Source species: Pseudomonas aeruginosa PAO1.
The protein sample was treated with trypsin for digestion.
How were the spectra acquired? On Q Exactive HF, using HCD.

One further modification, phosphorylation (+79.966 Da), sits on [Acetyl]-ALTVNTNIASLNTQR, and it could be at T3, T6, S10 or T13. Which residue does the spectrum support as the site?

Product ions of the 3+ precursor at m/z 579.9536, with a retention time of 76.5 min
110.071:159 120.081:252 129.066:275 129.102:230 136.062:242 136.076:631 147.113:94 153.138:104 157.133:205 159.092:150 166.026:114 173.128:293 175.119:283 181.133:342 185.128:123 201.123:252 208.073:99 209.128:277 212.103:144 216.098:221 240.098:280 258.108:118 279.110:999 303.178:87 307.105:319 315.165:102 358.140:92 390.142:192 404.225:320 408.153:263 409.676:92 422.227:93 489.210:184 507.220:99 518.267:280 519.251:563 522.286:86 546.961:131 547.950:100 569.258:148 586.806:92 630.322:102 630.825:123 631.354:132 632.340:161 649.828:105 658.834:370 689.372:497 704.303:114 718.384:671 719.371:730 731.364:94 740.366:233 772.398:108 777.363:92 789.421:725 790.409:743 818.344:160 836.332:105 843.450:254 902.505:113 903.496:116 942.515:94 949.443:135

The modification lies on T3, hence [Acetyl]-ALT[Phospho]VNTNIASLNTQR. Modification at T3 explains b_3 at 408.153 and b_4 at 507.220; modification at T6 does not. T3 accounts for b_3 at 408.153, y_6 at 718.384 and y_7 at 789.421, which S10 cannot do. A fit to y_3 at 404.225, y_6 at 718.384 and y_7 at 789.421 is obtained with T3 and not with T13.

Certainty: secure
Peaks accounted for:
175.12 → y_1
209.13 → b_2-H2O
303.18 → y_2
315.17 → VNT internal
390.14 → b_3-H2O
404.23 → y_3
408.15 → b_3
489.21 → b_4-H2O
507.22 → b_4
518.27 → y_4
631.35 → y_5
704.30 → b_6-H2O
718.38 → y_6
772.40 → y_7-NH3
789.42 → y_7
818.34 → b_7-H2O
902.51 → y_8
949.44 → b_8